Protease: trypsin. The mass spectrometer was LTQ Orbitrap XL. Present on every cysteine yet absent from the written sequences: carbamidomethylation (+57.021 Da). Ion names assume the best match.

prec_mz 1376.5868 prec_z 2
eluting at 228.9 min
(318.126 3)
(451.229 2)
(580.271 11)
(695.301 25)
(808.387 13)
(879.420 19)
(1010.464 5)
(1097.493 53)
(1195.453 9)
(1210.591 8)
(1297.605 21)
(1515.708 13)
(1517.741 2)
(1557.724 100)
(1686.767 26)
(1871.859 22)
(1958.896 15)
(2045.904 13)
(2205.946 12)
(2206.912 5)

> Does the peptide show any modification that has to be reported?
No, there is none to report.

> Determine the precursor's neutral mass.
2751.159 Da, obtained as 2 × (m/z − 1.00728).

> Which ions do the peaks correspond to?
* 451.229 = y3 +FER
* 580.271 = y4 +E
* 695.301 = y5 +D
* 808.387 = y6 +I
* 879.420 = y7 +A
* 1010.464 = y8 +M
* 1097.493 = y9 +S
* 1210.591 = y10 +I
* 1297.605 = y11 +S
* 1557.724 = y13 +PY
* 1686.767 = y14 +E
* 1871.859 = y16 +GQ
* 1958.896 = y17 +S
* 2045.904 = y18 +S
* 2205.946 = y19 +C
* 318.126 = b2 +MW
* 1195.453 = b11

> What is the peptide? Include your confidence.
MWSAACSSGQEPYSISMAIDEFER (confident)

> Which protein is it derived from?
Chemotaxis protein methyltransferase Cher2 (cheR2, Q88ER1), residues 106 to 129.